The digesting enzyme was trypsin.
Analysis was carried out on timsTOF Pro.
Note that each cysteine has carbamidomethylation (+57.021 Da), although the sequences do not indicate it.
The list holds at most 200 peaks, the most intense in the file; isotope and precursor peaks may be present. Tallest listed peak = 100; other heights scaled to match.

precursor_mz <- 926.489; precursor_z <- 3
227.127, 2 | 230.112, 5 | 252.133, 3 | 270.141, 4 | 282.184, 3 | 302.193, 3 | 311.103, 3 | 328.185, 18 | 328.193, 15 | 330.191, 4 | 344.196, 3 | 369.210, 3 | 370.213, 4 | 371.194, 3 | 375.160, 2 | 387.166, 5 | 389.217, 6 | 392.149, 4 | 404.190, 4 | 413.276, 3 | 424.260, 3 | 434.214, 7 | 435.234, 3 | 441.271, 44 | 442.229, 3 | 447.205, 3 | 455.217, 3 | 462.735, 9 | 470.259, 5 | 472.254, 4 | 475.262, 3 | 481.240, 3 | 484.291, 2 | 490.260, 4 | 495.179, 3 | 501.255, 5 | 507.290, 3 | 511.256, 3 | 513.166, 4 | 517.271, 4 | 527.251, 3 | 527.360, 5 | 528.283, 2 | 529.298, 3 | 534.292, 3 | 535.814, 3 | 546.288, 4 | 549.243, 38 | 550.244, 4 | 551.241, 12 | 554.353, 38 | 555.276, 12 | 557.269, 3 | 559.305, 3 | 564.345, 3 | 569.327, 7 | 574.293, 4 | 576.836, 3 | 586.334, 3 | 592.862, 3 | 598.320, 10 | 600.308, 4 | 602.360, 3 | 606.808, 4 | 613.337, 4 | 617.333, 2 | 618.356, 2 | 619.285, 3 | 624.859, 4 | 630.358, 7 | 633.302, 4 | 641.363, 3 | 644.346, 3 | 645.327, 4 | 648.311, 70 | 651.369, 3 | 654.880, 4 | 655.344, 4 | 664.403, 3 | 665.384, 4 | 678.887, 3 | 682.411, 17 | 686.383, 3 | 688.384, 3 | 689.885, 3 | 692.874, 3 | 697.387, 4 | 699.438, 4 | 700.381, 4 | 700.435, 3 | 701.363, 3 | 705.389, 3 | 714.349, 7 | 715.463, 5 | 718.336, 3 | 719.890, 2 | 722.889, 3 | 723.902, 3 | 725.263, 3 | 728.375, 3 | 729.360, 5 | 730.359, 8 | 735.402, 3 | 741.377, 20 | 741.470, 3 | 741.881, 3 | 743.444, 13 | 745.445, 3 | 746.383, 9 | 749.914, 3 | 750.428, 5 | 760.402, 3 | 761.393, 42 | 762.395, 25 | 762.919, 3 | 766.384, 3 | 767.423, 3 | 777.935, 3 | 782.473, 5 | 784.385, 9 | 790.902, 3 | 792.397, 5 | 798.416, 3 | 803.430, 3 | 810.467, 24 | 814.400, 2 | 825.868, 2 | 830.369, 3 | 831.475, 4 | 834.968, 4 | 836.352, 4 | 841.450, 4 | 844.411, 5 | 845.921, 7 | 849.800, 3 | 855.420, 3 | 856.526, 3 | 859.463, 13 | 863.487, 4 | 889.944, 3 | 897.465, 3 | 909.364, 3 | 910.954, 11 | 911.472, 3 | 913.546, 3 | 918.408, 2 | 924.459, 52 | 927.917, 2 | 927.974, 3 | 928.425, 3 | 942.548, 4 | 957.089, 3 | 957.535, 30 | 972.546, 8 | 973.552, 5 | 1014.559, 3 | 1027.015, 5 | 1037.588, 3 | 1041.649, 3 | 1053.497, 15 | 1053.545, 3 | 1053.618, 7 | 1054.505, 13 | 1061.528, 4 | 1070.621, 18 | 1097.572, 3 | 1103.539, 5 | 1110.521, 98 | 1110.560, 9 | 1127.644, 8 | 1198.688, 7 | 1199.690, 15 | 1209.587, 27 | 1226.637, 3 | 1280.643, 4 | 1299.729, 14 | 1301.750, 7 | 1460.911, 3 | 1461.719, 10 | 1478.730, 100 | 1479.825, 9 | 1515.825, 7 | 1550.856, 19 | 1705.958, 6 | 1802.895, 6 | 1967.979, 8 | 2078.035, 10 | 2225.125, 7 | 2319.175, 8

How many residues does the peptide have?
It has 25 residues.

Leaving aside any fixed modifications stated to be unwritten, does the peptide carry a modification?
No, none to report.

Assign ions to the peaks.
230.112 [int(GAT)], 328.185 [b3], 369.210 [int(PTAV)], 371.194 [int(ATPT)], 389.217 [int(QFI)], 404.190 [int(QQF)], 413.276 [a4], 434.214 [y3], 441.271 [b4], 462.735 [y7^2], 517.271 [int(LQQF)], 527.251 [y8^2], 549.243 [y4], 550.244 [y4 13C], 554.353 [b5], 555.276 [int(PTAVGE)], 648.311 [y5], 664.403 [b6-18], 665.384 [b6-17], 682.411 [b6], 761.393 [y6], 762.395 [y6 13C], 782.473 [a7], 810.467 [b7], 910.954 [y17^2], 924.459 [y7], 957.535 [b8], 1053.497 [y8], 1054.505 [y8 13C], 1070.621 [b9], 1103.539 [y20-18^2], 1110.521 [y9], 1127.644 [b10], 1198.688 [b11], 1209.587 [y10], 1280.643 [y11], 1299.729 [b12], 1478.730 [y13], 1479.825 [b14-18], 1550.856 [b15-18], 1802.895 [y17-18], 1967.979 [y18], 2078.035 [y19-18], 2319.175 [y21-18]

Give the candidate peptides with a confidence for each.
DVLLLQQFIGATPTAVGEYLVDCVR
Confidence in the match: firm

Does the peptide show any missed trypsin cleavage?
Zero.

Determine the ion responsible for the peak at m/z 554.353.
For m/z 554.353, the assignment is b5: the first 5 residues (DVLLL), charge 1+.

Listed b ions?
b3, b4, b5, b6, b7, b8, b9, b10, b11 and b12.

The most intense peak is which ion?
At m/z 1478.730 the ion is y13, which denotes the last 13 residues (PTAVGEYLVDCVR), charge 1+.